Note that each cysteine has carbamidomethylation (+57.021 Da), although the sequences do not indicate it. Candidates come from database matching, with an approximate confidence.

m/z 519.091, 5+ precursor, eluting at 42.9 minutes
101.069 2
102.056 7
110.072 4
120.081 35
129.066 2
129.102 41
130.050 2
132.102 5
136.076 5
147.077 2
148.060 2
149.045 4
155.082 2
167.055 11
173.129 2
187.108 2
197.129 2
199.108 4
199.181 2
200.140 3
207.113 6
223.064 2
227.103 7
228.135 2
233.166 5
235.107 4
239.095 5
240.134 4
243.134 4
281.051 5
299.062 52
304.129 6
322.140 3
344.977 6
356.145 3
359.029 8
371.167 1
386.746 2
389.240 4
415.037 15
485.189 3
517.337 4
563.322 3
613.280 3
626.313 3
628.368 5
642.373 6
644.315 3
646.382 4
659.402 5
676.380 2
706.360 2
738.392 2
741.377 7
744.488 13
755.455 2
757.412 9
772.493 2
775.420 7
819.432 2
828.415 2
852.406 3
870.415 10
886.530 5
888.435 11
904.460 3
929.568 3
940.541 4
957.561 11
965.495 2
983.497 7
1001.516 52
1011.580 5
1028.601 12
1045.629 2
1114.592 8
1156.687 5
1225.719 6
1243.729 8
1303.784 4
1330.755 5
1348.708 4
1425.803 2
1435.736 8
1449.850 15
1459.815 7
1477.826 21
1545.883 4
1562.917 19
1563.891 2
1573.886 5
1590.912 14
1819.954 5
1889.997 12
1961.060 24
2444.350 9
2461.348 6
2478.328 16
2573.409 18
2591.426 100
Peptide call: FKRLNINAAKSSFLPEEEKKEL (prob. 0.99)
Mods: none
Elemental formula: C117H191N31O35
Calculated monoisotopic mass: 2590.4119 Da
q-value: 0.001
Species: Mus musculus
Precursor neutral mass: 2590.419 Da
Order not shown by the fragments: K2-N5, K20-E21
Peaks accounted for: E immonium (102.056); F immonium (120.081); y1 (132.102); y2-H2O (243.134); int SSF-H2O (304.129); int SSF (322.140); int PEE (356.145); b6^2 (386.746); y3 (389.240); int PEEE (485.189); y4 (517.337); b15^3 (563.322); int PEEEK (613.280); y5-H2O (628.368); b5-NH3 (642.373); y5 (646.382); b5 (659.402); int PEEEKK (741.377); a6 (744.488); b6-NH3 (755.455); y6-H2O (757.412); b6 (772.493); y6 (775.420); b7 (886.530); y7 (904.460); a8 (929.568); b8-NH3 (940.541); b8 (957.561); y8-H2O (983.497); y8 (1001.516); b9-NH3 (1011.580); b9 (1028.601); y9 (1114.592); b10 (1156.687); b11-H2O (1225.719); b11 (1243.729); b12 (1330.755); y11 (1348.708); y12 (1435.736); b13-H2O (1459.815); b13 (1477.826); a14 (1562.917); b14-NH3 (1573.886); b14 (1590.912); y16 (1819.954); y21 (2444.350); p (2591.426)

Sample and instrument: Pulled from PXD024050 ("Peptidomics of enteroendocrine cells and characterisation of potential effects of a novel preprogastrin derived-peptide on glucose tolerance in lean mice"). In terms of species, the sample is from Mus musculus. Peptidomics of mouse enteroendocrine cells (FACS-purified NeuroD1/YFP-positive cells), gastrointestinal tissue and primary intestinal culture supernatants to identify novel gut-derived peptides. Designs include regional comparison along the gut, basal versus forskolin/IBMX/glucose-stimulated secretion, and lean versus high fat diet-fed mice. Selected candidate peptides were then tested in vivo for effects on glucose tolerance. No protease was used to prepare these peptides. MS instrument: Q Exactive.